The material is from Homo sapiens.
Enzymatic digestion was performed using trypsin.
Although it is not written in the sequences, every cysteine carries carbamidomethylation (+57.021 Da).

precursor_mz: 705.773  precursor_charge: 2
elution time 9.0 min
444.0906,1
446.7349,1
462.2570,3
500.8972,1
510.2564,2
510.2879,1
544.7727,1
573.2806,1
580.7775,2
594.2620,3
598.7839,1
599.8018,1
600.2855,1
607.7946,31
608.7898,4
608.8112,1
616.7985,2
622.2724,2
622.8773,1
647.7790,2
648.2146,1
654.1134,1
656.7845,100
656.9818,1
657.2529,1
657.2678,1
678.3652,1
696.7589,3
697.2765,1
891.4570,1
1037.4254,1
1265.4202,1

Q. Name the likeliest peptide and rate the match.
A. S(ph)GS(ph)QGRTDSVEK
Match confidence: 95%

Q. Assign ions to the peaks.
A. 462.2570 -> y4; 510.2564 -> y9++; 544.7727 -> y10-H3PO4++; 573.2806 -> y11-H3PO4++; 622.2724 -> y11++; 656.7845 -> precursor-H3PO4++; 696.7589 -> precursor-H2O++; 891.4570 -> y8; 1037.4254 -> b10-H3PO4

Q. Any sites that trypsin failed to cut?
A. The missed-cleavage count is 1, with no cut after R6.

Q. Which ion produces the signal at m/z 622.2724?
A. Identity of m/z 622.2724: y11++ - the last 11 residues (GSQGRTDSVEK), charge 2+.

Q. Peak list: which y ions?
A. y4, y8, y9 and y11.

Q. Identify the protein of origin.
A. Pre-mRNA-splicing factor 38B (PRPF38B, Q5VTL8), residues 473 to 484.